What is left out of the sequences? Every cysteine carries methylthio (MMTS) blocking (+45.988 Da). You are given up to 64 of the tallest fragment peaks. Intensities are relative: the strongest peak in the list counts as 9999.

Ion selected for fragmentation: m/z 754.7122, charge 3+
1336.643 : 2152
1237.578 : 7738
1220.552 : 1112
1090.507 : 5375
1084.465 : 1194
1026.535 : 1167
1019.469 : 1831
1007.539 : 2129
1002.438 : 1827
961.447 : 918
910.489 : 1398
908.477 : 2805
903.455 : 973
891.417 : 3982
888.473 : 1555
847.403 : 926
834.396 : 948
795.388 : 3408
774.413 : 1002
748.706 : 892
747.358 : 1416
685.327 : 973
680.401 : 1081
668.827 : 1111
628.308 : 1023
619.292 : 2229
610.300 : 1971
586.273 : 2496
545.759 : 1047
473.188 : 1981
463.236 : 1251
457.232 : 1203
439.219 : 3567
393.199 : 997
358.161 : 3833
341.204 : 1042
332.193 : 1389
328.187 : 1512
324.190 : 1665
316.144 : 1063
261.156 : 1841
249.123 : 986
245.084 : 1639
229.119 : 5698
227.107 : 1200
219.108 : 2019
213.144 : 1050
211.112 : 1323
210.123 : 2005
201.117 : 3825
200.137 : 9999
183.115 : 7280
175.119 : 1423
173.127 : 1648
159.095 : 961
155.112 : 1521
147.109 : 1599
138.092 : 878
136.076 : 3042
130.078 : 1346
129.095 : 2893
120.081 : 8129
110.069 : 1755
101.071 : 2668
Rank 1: QVLDLEDLVFAQGSHFMANK
ID confidence: 0.99
Could also be: nothing close
Modified residues: none
Monoisotopic mass: 2261.1151 Da
Precursor mass error: -0.1 ppm
Cleavages seen: 13 of 19
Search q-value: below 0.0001
Precursor neutral mass: 2261.115 Da
Residues whose order the peaks leave open: Q1-L3, D4-L5, E6-L8, N19-K20
Peak annotations: 261.156 (y2); 332.193 (y3); 463.236 (y4); 610.300 (y5); 747.358 (y6); 834.396 (y7); 891.417 (y8); 1019.469 (y9); 1090.507 (y10); 545.759 (y10^2); 1237.578 (y11); 619.292 (y11^2); 1336.643 (y12); 668.827 (y12^2); 847.403 (y15^2); 961.447 (y17^2); 1002.438 (y9-NH3); 1220.552 (y11-NH3); 210.123 (b2-H2O); 324.190 (b3-NH3); 439.219 (b4-NH3); 795.388 (b7-H2O); 908.477 (b8-H2O); 1007.539 (b9-H2O); 101.071 (a1); 200.137 (a2); 748.706 (p-H2O^3); 229.119 (int. LD); 328.187 (int. VLD); 358.161 (int. DLE); 457.232 (int. EDLV); 473.188 (int. DLED); 110.069 (H immonium); 120.081 (F immonium)

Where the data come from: The analysed material came from Gallus gallus. Recorded for this sample: strain: specific-pathogen-free White Leghorn; material: spleen; time: 4 days post-infection. The digest was prepared with trypsin. Source instrument: Q Exactive.